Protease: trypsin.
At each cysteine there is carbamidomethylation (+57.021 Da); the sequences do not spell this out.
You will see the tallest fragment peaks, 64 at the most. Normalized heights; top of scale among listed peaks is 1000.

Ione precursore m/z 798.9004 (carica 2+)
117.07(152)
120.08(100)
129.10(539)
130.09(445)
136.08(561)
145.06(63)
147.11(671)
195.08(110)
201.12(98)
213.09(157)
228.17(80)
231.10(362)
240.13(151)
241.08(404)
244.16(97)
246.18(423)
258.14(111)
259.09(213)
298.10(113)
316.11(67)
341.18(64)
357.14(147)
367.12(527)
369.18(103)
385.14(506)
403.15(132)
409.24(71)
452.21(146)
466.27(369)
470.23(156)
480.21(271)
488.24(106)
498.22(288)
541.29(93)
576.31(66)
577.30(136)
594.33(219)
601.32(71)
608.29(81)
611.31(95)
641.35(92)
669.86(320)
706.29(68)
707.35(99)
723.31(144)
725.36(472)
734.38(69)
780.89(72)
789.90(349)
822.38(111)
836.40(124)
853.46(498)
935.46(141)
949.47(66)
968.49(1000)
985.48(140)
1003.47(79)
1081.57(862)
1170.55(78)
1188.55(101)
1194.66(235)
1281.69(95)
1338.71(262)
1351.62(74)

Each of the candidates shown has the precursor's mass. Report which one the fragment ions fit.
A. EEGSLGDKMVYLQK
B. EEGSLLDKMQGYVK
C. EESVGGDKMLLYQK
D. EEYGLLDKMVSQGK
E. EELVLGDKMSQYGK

Candidate B, EEGSLLDKMQGYVK. Matches (b and y ions) = 12 for A, 22 for B, 5 for C, 5 for D and 6 for E.

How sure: very high, 99%
Peaks accounted for: 147.11 is y1, 246.18 is y2, 409.24 is y3, 466.27 is y4, 594.33 is y5, 725.36 is y6, 853.46 is y7, 968.49 is y8, 1081.57 is y9, 541.29 is y9 2+, 1194.66 is y10, 1281.69 is y11, 641.35 is y11 2+, 1338.71 is y12, 669.86 is y12 2+, 734.38 is y13 2+, 259.09 is b2, 316.11 is b3, 403.15 is b4, 1003.47 is b9, 1188.55 is b11, 1351.62 is b12, 129.10 is y1-H2O, 130.09 is y1-NH3, 228.17 is y2-H2O, 577.30 is y5-NH3, 241.08 is b2-H2O, 298.10 is b3-H2O, 385.14 is b4-H2O, 498.22 is b5-H2O, 611.31 is b6-H2O, 1170.55 is b11-H2O, 231.10 is a2, 789.90 is prec-H2O 2+, 117.07 is int GS-CO, 145.06 is int GS, 201.12 is int SL, 240.13 is int GSL-H2O, 258.14 is int GSL, 136.08 is immonium Y